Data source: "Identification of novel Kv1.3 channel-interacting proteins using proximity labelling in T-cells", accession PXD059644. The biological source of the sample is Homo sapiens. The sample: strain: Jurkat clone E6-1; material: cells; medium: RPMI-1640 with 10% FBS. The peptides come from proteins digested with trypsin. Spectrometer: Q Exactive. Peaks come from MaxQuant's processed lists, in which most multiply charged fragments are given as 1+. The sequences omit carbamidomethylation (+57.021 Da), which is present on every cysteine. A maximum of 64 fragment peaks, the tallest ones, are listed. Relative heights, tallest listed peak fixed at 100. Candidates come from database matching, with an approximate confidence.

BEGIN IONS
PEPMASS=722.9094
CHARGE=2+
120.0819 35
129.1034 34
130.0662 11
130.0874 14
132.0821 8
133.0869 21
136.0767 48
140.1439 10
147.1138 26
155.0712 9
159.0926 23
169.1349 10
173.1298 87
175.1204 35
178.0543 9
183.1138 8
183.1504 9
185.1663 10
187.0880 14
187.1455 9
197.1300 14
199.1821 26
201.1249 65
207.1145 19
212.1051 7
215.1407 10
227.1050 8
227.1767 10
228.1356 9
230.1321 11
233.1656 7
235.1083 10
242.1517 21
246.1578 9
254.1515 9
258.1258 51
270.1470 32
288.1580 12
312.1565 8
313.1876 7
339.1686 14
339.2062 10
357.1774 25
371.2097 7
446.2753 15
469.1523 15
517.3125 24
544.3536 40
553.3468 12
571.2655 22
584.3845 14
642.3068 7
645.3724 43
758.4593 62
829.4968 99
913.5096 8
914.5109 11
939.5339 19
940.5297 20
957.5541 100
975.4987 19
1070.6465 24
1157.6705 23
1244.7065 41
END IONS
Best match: SLSSLQALQATVAR (secure, 99%)
Modifications: none; Explained intensity: 52%; Protein match: Ubiquitin-associated and SH3 domain-containing protein A (UBASH3A, P57075); Protein positions: 382-395; Measured neutral mass: 1443.804 Da
Fragment assignments: 173.1298 = a2; 175.1204 = y1; 183.1138 = b2-H2O; 201.1249 = b2; 242.1517 = internal-LQ; 246.1578 = y2; 270.1470 = b3-H2O; 288.1580 = b3; 313.1876 = internal-LQA; 357.1774 = b4-H2O; 446.2753 = y4; 517.3125 = y5; 645.3724 = y6; 758.4593 = y7; 829.4968 = y8; 940.5297 = y9-NH3; 957.5541 = y9; 1070.6465 = y10; 1157.6705 = y11; 1244.7065 = y12